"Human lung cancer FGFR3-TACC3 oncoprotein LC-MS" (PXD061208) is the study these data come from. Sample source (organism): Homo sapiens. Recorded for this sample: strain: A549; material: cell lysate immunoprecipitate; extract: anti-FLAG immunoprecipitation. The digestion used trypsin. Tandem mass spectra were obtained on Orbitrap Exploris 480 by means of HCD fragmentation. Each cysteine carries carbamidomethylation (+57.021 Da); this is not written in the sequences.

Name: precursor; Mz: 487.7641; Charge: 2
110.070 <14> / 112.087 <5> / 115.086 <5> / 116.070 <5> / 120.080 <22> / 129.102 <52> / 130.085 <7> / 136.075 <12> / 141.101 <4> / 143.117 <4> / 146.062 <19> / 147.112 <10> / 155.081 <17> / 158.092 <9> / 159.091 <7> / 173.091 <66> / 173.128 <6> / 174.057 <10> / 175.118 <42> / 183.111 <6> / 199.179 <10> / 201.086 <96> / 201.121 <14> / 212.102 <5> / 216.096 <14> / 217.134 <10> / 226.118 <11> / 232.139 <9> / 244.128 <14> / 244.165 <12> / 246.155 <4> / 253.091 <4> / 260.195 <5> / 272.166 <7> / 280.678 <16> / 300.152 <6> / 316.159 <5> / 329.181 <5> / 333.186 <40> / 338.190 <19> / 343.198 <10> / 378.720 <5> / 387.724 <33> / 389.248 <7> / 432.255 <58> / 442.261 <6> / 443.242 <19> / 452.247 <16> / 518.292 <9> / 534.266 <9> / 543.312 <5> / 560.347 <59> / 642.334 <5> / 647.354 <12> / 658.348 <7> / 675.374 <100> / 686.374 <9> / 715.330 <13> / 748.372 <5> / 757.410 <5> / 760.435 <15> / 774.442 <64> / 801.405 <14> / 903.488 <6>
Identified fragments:
175.118 y1
232.139 y2
333.186 y3
432.255 y4
560.347 y5
280.678 y5++
675.374 y6
338.190 y6++
774.442 y7
387.724 y7++
903.488 y8
452.247 y8++
201.086 b2
300.152 b3
158.092 y1-NH3
316.159 y3-NH3
272.166 y5-NH3++
658.348 y6-NH3
757.410 y7-NH3
378.720 y7-H2O++
443.242 y8-H2O++
173.091 a2
173.128 internal VT-CO
183.111 internal VT-H2O
201.121 internal VT
244.128 internal DK
343.198 internal VDK
442.261 internal VDKV
112.087 immonium R-NH3
Matches:
#1 AEVDKVTGR (99%)
PTMs: none | Calculated monoisotopic mass: 973.5193 Da | Precursor error: -5.8 ppm | Explained intensity: 67% | Cleavages seen: 8 of 8 | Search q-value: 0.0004 | Protein: Small ribosomal subunit protein eS21 (RPS21, P63220) | Taxon: Homo sapiens | Observed mass: 973.514 Da | Termini: one end was not made by the enzyme